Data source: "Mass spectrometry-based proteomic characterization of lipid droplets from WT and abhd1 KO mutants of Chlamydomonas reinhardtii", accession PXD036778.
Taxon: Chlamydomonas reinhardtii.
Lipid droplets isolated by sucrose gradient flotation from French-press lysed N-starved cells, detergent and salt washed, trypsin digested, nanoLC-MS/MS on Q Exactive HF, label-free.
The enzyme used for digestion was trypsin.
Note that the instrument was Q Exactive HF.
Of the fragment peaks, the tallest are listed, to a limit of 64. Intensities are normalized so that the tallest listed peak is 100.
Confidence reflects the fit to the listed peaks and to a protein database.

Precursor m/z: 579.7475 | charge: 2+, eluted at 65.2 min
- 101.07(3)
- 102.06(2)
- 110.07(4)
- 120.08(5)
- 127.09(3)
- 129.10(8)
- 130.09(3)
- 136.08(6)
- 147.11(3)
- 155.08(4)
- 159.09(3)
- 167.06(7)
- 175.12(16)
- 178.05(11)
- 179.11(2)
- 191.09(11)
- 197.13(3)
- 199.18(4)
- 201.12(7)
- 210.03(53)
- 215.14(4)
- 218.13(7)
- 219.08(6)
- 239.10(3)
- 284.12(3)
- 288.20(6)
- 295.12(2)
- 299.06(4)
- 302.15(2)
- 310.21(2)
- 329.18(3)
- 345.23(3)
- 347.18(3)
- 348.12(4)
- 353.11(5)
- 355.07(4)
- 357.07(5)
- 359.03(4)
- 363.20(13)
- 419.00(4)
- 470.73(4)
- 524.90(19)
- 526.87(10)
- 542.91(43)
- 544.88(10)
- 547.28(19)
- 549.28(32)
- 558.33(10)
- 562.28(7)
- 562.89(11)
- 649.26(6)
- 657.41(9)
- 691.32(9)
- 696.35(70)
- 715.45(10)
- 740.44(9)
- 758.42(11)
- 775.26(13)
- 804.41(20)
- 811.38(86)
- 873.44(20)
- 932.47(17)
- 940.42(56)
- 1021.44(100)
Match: M[+15.9949]AEDFWSTR
Estimated probability: 99%
Formula: C50H71N13O17S; Theoretical neutral mass: 1157.4812 Da; Share of listed intensity explained: 36%; Bonds covered: 6 of 8; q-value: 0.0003; Observed mass: 1157.480 Da
Ion assignments:
ion	m/z
y_1	175.12
y_3	363.20
y_4	549.28
y_5	696.35
y_6	811.38
y_7	940.42
b_2	219.08
b_2-64	155.08
b_3-64	284.12
a_2	191.09
Imm-E	102.06
Imm-F	120.08
Imm-W	159.09